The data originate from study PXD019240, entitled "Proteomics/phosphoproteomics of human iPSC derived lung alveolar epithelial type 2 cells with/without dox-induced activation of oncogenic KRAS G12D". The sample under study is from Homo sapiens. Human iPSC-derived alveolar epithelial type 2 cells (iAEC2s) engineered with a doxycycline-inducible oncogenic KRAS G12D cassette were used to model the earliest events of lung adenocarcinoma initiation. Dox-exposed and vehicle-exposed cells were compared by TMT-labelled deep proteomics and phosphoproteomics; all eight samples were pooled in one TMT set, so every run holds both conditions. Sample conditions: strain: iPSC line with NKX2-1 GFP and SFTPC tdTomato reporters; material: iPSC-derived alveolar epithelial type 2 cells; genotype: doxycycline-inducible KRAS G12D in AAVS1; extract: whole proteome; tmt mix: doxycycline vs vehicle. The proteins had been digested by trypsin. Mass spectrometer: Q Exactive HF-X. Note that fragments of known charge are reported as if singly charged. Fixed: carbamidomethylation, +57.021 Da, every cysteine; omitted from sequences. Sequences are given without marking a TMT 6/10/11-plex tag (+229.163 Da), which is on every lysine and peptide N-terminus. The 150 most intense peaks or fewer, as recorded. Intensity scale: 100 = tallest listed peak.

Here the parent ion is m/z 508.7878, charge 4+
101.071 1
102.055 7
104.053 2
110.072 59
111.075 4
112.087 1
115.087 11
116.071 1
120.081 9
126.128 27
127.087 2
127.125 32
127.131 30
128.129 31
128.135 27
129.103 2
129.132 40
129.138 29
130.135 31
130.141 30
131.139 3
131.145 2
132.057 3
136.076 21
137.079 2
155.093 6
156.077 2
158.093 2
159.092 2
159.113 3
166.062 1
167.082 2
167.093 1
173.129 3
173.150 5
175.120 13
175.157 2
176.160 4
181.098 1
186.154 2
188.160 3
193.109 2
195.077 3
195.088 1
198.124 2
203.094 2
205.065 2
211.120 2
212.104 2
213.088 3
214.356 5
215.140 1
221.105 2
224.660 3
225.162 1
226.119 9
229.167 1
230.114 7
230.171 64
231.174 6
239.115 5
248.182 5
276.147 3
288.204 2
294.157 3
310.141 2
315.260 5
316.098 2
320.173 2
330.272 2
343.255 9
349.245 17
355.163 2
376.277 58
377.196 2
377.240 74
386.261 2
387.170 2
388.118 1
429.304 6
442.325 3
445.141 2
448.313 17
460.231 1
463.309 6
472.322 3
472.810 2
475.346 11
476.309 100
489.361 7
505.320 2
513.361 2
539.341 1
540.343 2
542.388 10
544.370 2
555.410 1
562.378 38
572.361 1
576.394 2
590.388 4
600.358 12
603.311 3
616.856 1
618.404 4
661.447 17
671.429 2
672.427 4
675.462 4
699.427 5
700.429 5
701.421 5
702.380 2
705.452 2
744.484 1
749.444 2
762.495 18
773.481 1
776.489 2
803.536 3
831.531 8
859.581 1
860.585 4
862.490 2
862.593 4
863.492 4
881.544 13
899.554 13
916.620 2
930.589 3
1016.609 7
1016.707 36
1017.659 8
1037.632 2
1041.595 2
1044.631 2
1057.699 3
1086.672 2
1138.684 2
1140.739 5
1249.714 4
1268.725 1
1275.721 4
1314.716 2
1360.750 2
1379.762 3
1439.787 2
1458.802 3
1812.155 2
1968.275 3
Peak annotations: 376.28 [y1 +K], 475.35 [y2 +V], 562.38 [y3 +S], 661.45 [y4 +V], 762.50 [y5 +T], 899.55 [y6 +H], 377.24 [b1 +F], 476.31 [b2 +V], 701.42 [b4 +PQ], 544.37 [y3-18], 744.48 [y5-18], 881.54 [y6-18], 1037.63 [y8-18], 1138.68 [y9-64], 349.25 [a1], 448.31 [a2], 198.12 [int(PQ-28)], 205.07 [int(M(ox)G)], 211.12 [int(HT-28)], 221.11 [int(HT-18)], 226.12 [int(PQ)], 239.12 [int(HT)], 294.16 [int(GVH)], 355.16 [int(PQE)], 101.07 [imm(Q)], 102.06 [imm(E)], 104.05 [imm(M)], 110.07 [imm(H)], 120.08 [imm(F)], 230.17 [cleaved tag], 126.13 [tag reporter], 127.13 [tag reporter], 127.13 [tag reporter], 128.13 [tag reporter], 128.14 [tag reporter], 129.13 [tag reporter], 129.14 [tag reporter], 130.14 [tag reporter], 130.14 [tag reporter], 131.14 [tag reporter], 131.15 [tag reporter], 111.08 [imm(H) iso1], 231.17 [cleaved tag iso1]
Putative peptide: FVPQEM(ox)GVHTVSVK
Posterior probability: 0.99
Not ruled out: none
Modifications: oxidation on M6
Formula: C86[13C]8H152N20[15N]2O25S
Theoretical neutral mass: 2031.1229 Da
Mass error: -0.4 ppm
Bonds covered: 9 of 13
Taxon: Homo sapiens
Stretches of unproven order: P3-Q4, E5-V8